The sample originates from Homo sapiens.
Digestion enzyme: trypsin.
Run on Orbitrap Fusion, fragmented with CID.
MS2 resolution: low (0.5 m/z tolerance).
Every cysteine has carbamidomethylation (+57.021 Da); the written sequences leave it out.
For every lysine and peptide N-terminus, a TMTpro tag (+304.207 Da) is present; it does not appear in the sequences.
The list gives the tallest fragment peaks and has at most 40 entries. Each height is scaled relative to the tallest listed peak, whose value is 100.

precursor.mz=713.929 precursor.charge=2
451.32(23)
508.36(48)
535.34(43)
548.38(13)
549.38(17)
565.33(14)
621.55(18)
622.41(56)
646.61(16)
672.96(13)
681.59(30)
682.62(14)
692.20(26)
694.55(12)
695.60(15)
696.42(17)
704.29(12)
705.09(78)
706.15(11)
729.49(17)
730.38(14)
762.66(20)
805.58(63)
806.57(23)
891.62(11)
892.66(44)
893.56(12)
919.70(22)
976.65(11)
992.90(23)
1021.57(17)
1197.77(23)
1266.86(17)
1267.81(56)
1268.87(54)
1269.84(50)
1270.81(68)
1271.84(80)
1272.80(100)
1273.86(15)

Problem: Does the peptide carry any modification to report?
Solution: No, none.

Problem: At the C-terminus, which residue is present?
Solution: Lysine, i.e. K.

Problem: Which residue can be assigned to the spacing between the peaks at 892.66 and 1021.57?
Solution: Observed 128.91, residue mass 129.04, matched to glutamate (E).

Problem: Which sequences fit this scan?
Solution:
1. TESPSLGK, probability 99%

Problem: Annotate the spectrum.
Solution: 451.32 y1 | 508.36 y2 | 621.55 y3 | 805.58 y5 | 892.66 y6 | 1021.57 y7 | 535.34 b2 | 622.41 b3 | 919.70 b6 | 976.65 b7 | 891.62 a6 | 705.09 precursor-H2O 2+ | 893.56 y6 isotope